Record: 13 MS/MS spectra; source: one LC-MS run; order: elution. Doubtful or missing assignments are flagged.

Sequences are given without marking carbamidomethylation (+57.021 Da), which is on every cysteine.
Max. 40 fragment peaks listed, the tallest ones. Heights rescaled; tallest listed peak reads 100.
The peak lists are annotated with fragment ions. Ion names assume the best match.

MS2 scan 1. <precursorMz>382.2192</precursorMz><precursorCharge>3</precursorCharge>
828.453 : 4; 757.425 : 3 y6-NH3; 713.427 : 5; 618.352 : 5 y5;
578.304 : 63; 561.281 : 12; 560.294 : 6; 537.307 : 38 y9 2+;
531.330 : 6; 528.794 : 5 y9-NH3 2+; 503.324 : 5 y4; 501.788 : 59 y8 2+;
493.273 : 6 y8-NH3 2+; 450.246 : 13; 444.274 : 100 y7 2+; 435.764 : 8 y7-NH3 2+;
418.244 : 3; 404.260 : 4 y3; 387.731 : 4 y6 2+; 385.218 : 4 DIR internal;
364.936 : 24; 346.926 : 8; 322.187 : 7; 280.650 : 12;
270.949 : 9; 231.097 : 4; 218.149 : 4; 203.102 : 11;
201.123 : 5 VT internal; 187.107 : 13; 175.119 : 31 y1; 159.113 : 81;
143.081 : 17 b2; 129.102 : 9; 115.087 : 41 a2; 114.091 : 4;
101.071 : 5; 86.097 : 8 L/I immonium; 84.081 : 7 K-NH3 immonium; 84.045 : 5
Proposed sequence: AADIRDVTKR
Estimated confidence: near certain, 99%
Not ruled out: none
Mods: none; Chemical formula: C47H85N17O16; Precursor mass error: -0.2 ppm; Intensity explained: 53%; Protein: Phosphoenolpyruvate-protein phosphotransferase (BATR1942_04720, A0ABM5LVL8); Taxon: Bacillus atrophaeus; Precursor neutral mass: 1143.636 Da

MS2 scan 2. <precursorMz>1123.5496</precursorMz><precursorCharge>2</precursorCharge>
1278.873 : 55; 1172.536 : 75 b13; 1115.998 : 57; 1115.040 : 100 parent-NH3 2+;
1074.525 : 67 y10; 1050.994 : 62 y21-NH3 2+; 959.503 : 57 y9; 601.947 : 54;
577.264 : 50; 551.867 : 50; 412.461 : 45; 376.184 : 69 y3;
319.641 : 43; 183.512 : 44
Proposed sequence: GAEAANTGKGSLDDVGVKAENDK
Estimated confidence: toss-up, 60%
Not ruled out: none
Precursor neutral mass: 2245.085 Da

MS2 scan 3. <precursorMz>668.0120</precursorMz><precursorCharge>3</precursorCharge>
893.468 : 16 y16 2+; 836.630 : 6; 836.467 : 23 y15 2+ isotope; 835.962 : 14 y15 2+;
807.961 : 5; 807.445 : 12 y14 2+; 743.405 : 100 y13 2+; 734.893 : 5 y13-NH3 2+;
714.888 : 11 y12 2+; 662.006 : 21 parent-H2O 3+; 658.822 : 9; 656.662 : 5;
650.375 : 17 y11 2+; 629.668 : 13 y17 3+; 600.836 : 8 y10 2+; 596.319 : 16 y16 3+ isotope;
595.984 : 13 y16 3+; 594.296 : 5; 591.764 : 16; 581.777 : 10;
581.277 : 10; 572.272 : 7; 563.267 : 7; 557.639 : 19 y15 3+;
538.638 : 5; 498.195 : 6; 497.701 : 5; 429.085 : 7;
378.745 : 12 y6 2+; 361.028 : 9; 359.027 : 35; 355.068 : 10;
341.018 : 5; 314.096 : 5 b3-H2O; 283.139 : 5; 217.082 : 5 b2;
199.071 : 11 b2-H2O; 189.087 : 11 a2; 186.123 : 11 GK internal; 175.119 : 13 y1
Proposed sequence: DTDGKGEVSVEENRVVLR
Estimated confidence: near certain, 99%
Not ruled out: none
Mods: none; Chemical formula: C82H140N26O32; Precursor mass error: +0.7 ppm; Intensity explained: 68%; Protein: Dipeptidase PepV (BATR1942_12795, A0ABN3ZEQ4); Taxon: Bacillus atrophaeus; Precursor neutral mass: 2001.014 Da

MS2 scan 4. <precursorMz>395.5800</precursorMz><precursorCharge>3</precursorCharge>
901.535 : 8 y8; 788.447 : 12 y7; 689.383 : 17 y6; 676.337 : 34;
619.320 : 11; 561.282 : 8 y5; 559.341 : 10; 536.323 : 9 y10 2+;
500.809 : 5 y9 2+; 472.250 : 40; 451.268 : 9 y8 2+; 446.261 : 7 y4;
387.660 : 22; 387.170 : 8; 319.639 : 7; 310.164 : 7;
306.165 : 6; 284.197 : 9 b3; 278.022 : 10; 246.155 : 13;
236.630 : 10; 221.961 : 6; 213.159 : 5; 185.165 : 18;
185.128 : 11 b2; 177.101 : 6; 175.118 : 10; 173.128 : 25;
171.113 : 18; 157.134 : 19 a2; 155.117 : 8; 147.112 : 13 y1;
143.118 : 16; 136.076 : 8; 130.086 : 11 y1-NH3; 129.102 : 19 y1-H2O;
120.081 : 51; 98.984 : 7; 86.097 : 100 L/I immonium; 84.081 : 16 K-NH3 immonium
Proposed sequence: LAVLVKDVAEK
Estimated confidence: near certain, 99%
Not ruled out: none
Mods: none; Chemical formula: C54H97N13O16; Precursor mass error: +0.5 ppm; Intensity explained: 44%; Protein: Glycine--tRNA ligase beta subunit (glyS, A0ABM5LYU8); Taxon: Bacillus atrophaeus; Precursor neutral mass: 1183.718 Da

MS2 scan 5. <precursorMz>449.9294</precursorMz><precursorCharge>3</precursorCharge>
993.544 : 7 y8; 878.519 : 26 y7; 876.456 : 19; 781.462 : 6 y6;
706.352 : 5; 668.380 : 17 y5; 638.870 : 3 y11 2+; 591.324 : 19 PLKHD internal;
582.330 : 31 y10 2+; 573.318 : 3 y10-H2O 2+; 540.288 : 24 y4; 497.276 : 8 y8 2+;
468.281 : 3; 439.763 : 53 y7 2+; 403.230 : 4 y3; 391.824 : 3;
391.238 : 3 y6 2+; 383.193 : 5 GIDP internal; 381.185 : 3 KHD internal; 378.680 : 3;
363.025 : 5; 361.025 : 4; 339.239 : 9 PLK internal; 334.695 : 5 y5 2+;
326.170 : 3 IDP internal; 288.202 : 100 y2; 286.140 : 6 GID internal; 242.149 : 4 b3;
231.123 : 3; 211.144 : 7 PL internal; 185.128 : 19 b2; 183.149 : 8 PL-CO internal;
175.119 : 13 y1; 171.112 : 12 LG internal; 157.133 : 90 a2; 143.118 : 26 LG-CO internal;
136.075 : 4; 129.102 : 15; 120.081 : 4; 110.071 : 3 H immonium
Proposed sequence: ALGIDPLKHDIR
Estimated confidence: near certain, 99%
Not ruled out: none
Mods: none; Chemical formula: C60H102N18O17; Precursor mass error: -0.5 ppm; Intensity explained: 89%; Protein: Glycine--tRNA ligase alpha subunit (glyQ, A0ABM5LYU9); Taxon: Bacillus atrophaeus; Precursor neutral mass: 1346.766 Da

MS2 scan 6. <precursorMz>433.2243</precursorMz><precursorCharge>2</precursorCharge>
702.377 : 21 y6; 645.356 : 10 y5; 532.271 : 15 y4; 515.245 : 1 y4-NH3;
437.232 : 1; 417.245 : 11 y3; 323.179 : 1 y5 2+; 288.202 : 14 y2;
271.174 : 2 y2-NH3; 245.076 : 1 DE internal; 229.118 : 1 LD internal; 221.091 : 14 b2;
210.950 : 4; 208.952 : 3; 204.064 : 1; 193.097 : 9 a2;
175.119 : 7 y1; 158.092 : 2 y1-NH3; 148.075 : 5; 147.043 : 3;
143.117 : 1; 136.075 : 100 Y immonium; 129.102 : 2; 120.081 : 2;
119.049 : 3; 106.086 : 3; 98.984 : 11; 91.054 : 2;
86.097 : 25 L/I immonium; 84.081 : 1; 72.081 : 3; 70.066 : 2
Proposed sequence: YGLDELR
Estimated confidence: near certain, 99%
Not ruled out: none
Mods: none; Chemical formula: C38H60N10O13; Precursor mass error: -0.1 ppm; Intensity explained: 83%; Protein: Methionine--tRNA ligase (metG, A0ABM5M3D2); Taxon: Bacillus atrophaeus; Precursor neutral mass: 864.434 Da

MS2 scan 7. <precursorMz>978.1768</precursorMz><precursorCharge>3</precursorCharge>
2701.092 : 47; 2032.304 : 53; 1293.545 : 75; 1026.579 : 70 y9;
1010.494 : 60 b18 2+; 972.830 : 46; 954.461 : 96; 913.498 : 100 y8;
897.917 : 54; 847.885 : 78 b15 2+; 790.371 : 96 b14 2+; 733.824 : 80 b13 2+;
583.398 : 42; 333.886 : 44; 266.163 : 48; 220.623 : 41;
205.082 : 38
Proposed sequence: VADRNTGHNEEDKLDVLLSTQTVIHK
Estimated confidence: toss-up, 60%
Not ruled out: none
Precursor neutral mass: 2931.509 Da

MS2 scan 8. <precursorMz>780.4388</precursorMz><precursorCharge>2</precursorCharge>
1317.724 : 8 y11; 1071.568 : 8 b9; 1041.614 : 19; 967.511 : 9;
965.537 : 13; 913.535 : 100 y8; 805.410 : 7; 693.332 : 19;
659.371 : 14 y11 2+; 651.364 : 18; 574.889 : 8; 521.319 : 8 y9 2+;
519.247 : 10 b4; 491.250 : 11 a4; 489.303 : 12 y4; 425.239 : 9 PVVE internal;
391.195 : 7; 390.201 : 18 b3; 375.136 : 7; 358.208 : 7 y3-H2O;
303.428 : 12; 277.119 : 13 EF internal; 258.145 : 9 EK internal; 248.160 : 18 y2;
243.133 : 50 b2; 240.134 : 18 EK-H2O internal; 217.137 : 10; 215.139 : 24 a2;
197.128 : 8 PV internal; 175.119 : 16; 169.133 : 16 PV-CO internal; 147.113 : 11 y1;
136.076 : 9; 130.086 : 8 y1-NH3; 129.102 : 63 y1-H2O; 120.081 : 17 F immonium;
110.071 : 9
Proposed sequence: LEFEKPVVELQTK
Estimated confidence: near certain, 99%
Not ruled out: none
Mods: none; Chemical formula: C72H118N16O22; Precursor mass error: +1.5 ppm; Intensity explained: 74%; Protein: Acetyl-coenzyme A carboxylase carboxyl transferase subunit alpha (accA, A0ABM5LZV7); Taxon: Bacillus atrophaeus; Precursor neutral mass: 1558.863 Da

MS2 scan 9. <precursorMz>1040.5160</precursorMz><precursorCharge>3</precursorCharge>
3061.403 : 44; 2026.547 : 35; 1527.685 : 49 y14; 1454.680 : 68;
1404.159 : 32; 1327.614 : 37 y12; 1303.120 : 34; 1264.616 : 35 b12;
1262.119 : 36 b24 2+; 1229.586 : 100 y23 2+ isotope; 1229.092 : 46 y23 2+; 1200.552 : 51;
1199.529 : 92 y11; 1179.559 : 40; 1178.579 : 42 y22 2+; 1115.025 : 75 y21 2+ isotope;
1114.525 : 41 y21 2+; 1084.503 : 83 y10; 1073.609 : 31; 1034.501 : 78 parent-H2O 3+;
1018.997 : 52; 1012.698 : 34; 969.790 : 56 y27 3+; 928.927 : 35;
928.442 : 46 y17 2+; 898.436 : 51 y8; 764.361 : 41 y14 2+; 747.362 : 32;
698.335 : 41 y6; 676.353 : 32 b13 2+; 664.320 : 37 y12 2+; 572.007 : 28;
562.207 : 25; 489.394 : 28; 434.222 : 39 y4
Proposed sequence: VLTDSFTKTDGVSIQAEKDGETVTYSAEK
Estimated confidence: very likely, 90%
Not ruled out: none
Mods: none; Chemical formula: C134H215N33O52; Precursor mass error: +2.2 ppm; Intensity explained: 65%; Protein: Dihydrolipoyl dehydrogenase (BATR1942_10335, A0ABN3ZAN1); Taxon: Bacillus atrophaeus; Precursor neutral mass: 3118.526 Da

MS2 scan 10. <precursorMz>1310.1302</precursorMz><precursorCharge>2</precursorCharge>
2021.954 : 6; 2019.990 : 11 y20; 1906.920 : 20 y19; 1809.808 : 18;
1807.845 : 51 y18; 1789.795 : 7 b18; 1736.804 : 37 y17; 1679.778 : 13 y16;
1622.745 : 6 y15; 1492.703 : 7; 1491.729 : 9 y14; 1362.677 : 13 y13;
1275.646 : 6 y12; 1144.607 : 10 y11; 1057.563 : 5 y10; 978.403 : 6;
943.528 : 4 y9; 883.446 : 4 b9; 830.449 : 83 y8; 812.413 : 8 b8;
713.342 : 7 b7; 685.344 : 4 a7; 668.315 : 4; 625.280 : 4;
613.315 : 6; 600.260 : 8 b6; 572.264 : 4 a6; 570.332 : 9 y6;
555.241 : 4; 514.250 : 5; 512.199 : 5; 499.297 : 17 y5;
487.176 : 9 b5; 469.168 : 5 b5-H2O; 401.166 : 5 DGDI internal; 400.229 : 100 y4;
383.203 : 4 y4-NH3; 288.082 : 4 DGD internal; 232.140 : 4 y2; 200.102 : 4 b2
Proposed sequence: AQDGDILVAGGMESMSNIPYAVPAGR
Estimated confidence: near certain, 99%
Not ruled out: none
Mods: none; Chemical formula: C111H179N31O38S2; Precursor mass error: -0.4 ppm; Intensity explained: 88%; Protein: acetyl-CoA C-acetyltransferase (BATR1942_10390, A0ABM5LYN8); Taxon: Bacillus atrophaeus; Precursor neutral mass: 2618.246 Da

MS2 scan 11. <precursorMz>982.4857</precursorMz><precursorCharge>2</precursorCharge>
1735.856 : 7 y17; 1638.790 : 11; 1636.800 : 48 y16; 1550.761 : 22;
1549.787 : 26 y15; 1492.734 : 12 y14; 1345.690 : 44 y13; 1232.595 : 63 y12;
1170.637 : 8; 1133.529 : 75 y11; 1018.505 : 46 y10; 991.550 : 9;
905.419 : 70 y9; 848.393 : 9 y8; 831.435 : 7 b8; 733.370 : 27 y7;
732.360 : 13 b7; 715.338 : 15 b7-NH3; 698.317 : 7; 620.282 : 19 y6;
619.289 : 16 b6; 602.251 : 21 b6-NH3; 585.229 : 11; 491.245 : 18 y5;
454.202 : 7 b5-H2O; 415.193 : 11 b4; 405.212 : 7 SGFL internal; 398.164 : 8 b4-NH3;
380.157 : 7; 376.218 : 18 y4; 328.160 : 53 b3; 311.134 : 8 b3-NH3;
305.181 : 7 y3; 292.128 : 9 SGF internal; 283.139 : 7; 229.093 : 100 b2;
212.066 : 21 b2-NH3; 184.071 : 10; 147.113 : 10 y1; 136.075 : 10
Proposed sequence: NNVSGFLVDIGDIEDASAK
Estimated confidence: near certain, 99%
Not ruled out: none
Mods: none; Chemical formula: C84H134N22O32; Precursor mass error: +1.7 ppm; Intensity explained: 89%; Protein: N-acetyl-alpha-D-glucosaminyl L-malate synthase BshA (BATR1942_09095, A0ABM5LXX0); Taxon: Bacillus atrophaeus; Precursor neutral mass: 1962.957 Da

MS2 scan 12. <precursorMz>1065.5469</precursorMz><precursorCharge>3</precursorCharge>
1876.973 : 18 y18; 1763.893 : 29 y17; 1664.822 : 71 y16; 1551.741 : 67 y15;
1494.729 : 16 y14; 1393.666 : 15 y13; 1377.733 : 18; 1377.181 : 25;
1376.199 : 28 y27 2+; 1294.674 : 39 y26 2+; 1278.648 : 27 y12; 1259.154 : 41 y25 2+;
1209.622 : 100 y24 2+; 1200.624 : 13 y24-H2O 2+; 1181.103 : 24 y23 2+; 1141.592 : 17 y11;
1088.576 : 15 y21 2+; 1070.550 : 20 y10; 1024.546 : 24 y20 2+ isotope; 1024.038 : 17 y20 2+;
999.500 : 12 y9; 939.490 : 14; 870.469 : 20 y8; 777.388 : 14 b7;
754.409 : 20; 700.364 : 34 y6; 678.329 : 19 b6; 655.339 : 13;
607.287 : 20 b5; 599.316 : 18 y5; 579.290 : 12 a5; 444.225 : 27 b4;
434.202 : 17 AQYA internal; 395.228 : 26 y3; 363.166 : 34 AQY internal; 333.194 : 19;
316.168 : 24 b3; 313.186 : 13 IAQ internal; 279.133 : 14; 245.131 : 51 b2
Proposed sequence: MIAQYAVGGQEGLLVLGTDHAAEAVTGFFTK
Estimated confidence: near certain, 99%
Not ruled out: none
Mods: none; Chemical formula: C144H224N36O44S; Precursor mass error: +2.2 ppm; Intensity explained: 88%; Protein: NH(3)-dependent NAD(+) synthetase (nadE, A0ABN3ZMI8); Taxon: Bacillus atrophaeus; Precursor neutral mass: 3193.619 Da

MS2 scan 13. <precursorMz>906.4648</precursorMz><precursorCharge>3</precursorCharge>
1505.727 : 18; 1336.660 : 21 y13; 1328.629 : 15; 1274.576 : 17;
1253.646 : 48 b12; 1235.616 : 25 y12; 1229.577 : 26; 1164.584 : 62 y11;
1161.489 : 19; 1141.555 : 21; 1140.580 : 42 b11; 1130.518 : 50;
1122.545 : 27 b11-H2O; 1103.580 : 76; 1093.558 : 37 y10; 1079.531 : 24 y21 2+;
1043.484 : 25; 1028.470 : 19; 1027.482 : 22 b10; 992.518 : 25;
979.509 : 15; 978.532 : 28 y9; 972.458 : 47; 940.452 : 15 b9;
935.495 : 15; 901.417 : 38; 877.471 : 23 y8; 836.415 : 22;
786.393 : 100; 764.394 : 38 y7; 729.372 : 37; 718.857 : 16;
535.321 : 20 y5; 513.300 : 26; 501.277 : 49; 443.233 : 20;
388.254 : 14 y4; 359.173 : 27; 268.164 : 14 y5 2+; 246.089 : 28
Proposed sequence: GFEIIEHGGSLIQTAADTINDFGIAK
Estimated confidence: near certain, 99%
Not ruled out: none
Mods: none; Chemical formula: C121H189N31O40; Precursor mass error: +0.6 ppm; Intensity explained: 38%; Protein: Aminopeptidase (BATR1942_10545, A0ABM5LYU6); Taxon: Bacillus atrophaeus; Precursor neutral mass: 2716.373 Da

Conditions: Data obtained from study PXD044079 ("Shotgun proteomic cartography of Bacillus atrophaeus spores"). Material from Bacillus atrophaeus ATCC 9372 was analysed. Sample conditions: strain: ATCC 9372; material: spores; extract: SDS-PAGE single band, trypsin digest. The proteins had been digested by trypsin. The instrument was Q Exactive HF.